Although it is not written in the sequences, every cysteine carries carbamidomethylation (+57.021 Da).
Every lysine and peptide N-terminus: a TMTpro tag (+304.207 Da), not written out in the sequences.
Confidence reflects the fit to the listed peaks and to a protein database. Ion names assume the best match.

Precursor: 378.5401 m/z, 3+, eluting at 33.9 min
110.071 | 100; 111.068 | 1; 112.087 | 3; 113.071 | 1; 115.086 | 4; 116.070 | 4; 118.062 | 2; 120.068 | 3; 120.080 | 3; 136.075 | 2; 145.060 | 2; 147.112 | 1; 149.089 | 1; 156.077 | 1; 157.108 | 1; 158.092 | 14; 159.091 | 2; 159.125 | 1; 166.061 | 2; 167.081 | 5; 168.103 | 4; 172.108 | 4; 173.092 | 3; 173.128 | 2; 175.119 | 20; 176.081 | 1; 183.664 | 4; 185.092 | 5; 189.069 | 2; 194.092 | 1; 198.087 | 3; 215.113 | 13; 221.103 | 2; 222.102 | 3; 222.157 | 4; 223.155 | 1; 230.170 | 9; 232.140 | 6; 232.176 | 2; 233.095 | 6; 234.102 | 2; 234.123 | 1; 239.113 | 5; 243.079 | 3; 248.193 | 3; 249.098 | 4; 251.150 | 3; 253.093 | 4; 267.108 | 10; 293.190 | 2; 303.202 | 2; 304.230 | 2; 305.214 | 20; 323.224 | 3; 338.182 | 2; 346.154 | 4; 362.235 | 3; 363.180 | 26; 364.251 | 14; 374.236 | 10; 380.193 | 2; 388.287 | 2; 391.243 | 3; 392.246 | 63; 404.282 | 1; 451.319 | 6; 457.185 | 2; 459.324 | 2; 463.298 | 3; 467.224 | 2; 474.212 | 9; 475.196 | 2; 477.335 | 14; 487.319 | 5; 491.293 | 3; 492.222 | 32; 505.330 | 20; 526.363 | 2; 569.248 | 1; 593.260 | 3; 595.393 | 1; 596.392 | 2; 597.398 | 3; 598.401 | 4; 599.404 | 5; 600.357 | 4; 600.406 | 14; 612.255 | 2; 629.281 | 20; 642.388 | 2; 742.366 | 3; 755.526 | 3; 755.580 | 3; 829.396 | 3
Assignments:
y1 +R	175.119
y2 +G	232.140
y3 +M	363.180
y4 +E	492.222
y5 +H	629.281
y6 +L	742.366
b1 +S	392.246
b2 +L	505.330
b3 +H	642.388
y1-H2O	157.108
y1-NH3	158.092
y2-NH3	215.113
y3-NH3	346.154
y4-H2O	474.212
y4-NH3	475.196
y5-NH3	612.255
b2-H2O	487.319
a1	364.251
a2	477.335
MG internal	189.069
LH-CO internal	223.155
HE-CO internal	239.113
HE-H2O internal	249.098
LH internal	251.150
HE internal	267.108
LHE internal	380.193
immonium H	110.071
immonium R-NH3	112.087
tag ion	305.214
Peptide call: SLHEMGR (confidence 0.99)
Modifications: only the fixed ones
Calculated monoisotopic mass: 1132.5984 Da
Intensity explained: 68%
Bond coverage: 6 of 6
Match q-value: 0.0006
Source protein: Methylthioribose-1-phosphate isomerase (Mri1, Q9CQT1)
Observed mass: 1132.598 Da

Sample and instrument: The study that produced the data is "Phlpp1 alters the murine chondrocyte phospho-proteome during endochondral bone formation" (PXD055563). Sample organism: Mus musculus. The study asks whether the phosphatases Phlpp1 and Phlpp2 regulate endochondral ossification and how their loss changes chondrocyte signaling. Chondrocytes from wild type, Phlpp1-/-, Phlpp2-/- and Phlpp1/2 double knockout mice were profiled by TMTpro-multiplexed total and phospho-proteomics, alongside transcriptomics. Experimental condition: material: chondrocytes; extract: total protein (unenriched); fraction: 12. Proteolytic enzyme: trypsin. Spectra were acquired on Orbitrap Fusion Lumos.